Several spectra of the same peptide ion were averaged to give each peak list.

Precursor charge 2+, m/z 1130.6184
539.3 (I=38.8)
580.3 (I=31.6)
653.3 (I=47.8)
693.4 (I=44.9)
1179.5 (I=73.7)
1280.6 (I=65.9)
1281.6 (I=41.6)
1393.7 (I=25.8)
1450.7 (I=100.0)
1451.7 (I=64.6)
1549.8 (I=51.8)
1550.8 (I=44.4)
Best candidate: IINIASVVGLTGNVGQANYSAAK, probability 0.90
Modifications: none
Elemental formula: C99H166N28O32
Calculated mass: 2259.2223 Da
Explained intensity: 95%
Bond coverage: 7 of 22
Peak assignments:
539.3  y5
653.3  y6
693.4  b7-H2O
1179.5  y12
1280.6  y13
1281.6  y13 13C
1393.7  y14
1450.7  y15
1451.7  y15 13C
1549.8  y16
1550.8  y16 13C

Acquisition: The sample originates from Zea mays. Fragmentation: HCD. The fragment scans are low resolution (about ±0.5 m/z).